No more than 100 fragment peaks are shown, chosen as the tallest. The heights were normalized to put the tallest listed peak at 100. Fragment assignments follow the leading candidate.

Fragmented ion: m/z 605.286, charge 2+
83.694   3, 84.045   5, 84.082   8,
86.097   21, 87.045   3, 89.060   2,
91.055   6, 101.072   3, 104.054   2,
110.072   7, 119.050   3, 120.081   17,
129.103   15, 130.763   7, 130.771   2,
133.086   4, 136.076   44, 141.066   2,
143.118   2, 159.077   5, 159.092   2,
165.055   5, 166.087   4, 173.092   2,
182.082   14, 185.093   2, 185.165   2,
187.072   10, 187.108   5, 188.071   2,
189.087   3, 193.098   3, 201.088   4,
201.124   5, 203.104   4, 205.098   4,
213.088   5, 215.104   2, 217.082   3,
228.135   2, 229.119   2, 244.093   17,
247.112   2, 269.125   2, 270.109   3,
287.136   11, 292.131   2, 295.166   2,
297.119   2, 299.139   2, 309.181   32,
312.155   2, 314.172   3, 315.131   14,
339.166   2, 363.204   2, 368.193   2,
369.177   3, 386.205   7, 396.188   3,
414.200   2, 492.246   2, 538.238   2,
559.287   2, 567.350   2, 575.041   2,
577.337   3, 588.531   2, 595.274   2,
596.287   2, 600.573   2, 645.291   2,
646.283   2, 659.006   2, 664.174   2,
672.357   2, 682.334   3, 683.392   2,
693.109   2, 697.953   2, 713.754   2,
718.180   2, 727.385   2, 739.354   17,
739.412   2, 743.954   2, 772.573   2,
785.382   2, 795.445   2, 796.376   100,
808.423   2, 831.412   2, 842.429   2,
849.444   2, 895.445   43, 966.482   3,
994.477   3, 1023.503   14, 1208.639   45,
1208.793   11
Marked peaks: 205.10 is y1; 292.13 is y2; 682.33 is y5; 739.35 is y6; 796.38 is y7; 895.45 is y8; 966.48 is y9; 1023.50 is y10; 187.07 is b2; 244.09 is b3; 315.13 is b4; 414.20 is b5; 831.41 is b9; 297.12 is b4-H2O; 396.19 is b5-H2O; 159.08 is a2; 287.14 is a4; 386.21 is a5; 596.29 is precursor-H2O²⁺; 228.14 is internal GAV; 84.05 is imm. E-H2O; 120.08 is imm. F; 159.09 is imm. W
Putative peptide: GEGAVGGFRSSW
Est. probability: 0.99
Chemical formula: C53H76N16O17 | Matched intensity: 44% | Backbone bonds with an ion: 9 of 11 | Source protein: Protein spinster homolog 3 (SPNS3, Q6ZMD2)

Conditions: The sample under study is from Homo sapiens. Sample conditions: material: xenograft tumor from NSG mouse; clinical group: acute myeloid leukemia; extract: MHC class I peptides. Protease treatment was omitted before the peptides were measured. The experiment used Q Exactive HF as its mass spectrometer.